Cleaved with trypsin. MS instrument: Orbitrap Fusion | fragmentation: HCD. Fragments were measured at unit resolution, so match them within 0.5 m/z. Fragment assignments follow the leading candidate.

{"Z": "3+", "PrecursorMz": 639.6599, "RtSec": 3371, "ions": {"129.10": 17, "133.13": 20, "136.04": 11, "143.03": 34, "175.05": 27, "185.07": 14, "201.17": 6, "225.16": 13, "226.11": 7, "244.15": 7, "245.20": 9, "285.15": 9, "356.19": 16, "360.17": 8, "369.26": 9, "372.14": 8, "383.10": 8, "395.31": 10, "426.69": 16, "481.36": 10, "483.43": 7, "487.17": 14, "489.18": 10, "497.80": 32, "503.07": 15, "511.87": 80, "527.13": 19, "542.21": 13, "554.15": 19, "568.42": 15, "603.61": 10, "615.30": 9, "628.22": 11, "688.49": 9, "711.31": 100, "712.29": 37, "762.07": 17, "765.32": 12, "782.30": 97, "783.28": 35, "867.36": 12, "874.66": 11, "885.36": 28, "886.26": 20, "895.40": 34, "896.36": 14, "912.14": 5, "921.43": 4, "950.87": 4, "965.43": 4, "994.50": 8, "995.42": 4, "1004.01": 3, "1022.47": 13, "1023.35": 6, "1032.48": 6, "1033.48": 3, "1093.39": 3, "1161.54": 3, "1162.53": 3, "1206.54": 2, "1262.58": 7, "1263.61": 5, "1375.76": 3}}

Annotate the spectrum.
175.05: y_1
711.31: y_5
356.19: y_5^2
782.30: y_6
895.40: y_7
1032.48: y_8
1161.54: y_9
1262.58: y_10
1375.76: y_11
688.49: y_11^2
762.07: y_12^2
554.15: y_13^3
542.21: b_5
885.36: b_8
1022.47: b_9
511.87: b_9^2
568.42: b_10^2
1206.54: b_11
603.61: b_11^2
765.32: y_6-NH3
921.43: y_15-H2O^2
867.36: b_8-H2O
143.03: a_2
136.04: Imm-Y
712.29: y_5 M+1
783.28: y_6 M+1
886.26: b_8 M+1
896.36: y_7 M+1
1023.35: b_9 M+1
1033.48: y_8 M+1
1162.53: y_9 M+1
1263.61: y_10 M+1

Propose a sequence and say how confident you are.
GISHFITEHIAPFYER (0.99)

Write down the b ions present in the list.
b5, b8, b9, b10 and b11.

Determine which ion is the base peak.
Assignment for m/z 711.31: y_5, i.e. the last 5 residues (PFYER), charge 1+.

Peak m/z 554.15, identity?
Peak at m/z 554.15, assigned y_13^3: the last 13 residues (HFITEHIAPFYER), charge 3+.

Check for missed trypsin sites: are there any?
There are none.